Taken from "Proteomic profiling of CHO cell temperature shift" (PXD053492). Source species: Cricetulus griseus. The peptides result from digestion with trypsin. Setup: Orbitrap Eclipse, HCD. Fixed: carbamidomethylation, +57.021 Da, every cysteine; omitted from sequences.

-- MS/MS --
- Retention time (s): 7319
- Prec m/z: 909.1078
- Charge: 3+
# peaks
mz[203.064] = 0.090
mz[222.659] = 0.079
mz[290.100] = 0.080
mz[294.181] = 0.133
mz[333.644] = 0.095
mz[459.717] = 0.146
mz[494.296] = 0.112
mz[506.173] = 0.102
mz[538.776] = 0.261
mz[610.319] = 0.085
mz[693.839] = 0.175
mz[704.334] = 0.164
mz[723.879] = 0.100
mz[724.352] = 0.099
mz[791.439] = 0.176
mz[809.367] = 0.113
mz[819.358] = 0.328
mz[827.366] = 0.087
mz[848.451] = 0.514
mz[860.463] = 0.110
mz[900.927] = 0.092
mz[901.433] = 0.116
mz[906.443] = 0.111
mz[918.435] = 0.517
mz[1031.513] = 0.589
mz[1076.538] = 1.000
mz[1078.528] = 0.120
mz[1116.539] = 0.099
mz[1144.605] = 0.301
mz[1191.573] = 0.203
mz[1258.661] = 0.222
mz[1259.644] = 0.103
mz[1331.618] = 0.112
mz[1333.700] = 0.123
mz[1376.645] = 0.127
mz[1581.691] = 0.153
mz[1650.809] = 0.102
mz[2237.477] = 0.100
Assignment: KNQDAFDVIITDSSDPMGPAESLFK 0.99
Modified residues: none
Elemental formula: C119H185N29O42S
Calculated monoisotopic mass: 2724.2953 Da
Error: +2.3 ppm
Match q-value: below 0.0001
Observed mass: 2724.302 Da
Order taken from the database: K1-F6, T11-S13, P16-M17, P19-E21, S22-L23, F24-K25
Fragment assignments: 203.064 DS internal, 290.100 DSS internal, 294.181 y(2), 459.717 b(8)^2, 494.296 y(4), 538.776 y(10)^2, 704.334 b(6), 724.352 b(13)^2, 791.439 y(7), 819.358 b(7), 848.451 y(8), 918.435 b(8), 1031.513 b(9), 1076.538 y(10), 1144.605 b(10), 1191.573 y(11), 1581.691 y(15)